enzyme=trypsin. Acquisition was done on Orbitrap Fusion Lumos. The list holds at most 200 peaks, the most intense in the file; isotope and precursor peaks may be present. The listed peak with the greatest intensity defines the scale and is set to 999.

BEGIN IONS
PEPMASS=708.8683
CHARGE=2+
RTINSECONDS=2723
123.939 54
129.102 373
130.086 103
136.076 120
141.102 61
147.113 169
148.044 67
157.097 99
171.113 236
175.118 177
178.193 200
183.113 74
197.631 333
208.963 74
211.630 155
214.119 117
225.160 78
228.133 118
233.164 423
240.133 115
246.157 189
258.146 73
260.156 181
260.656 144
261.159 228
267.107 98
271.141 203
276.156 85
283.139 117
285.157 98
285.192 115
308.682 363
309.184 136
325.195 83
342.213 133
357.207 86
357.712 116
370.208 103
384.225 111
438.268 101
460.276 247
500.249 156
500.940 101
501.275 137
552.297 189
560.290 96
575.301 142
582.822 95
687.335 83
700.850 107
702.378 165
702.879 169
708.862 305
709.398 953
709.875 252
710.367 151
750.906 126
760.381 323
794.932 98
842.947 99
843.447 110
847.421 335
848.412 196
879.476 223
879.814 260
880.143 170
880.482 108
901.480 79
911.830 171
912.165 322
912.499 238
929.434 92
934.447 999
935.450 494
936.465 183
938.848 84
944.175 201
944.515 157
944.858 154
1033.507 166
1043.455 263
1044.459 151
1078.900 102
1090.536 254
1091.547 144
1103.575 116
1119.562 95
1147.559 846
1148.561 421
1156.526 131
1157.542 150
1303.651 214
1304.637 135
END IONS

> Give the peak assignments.
147.113 y1+ | 276.156 y2+ | 460.276 y4+ | 575.301 y5+ | 760.381 y7+ | 847.421 y8+ | 934.447 y9+ | 1033.507 y10+ | 1090.536 y11+ | 1147.559 y12+ | 1303.651 y14+ | 171.113 b2+ | 384.225 b5+ | 129.102 y1-H2O+ | 130.086 y1-NH3+ | 258.146 y2-H2O+ | 214.119 int. GVG | 271.141 int. GVGG | 935.450 y9+ isotope | 1091.547 y11+ isotope | 1148.561 y12+ isotope

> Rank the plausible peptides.
IGVGGVSSGQDALEK (99%)

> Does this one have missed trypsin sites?
No missed cleavages.

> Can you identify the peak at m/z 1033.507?
At m/z 1033.507 the ion is y10+, which denotes the last 10 residues (VSSGQDALEK), charge 1+.

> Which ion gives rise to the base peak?
m/z 934.447 is y9+: the last 9 residues (SSGQDALEK), charge 1+.

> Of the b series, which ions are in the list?
b2 and b5.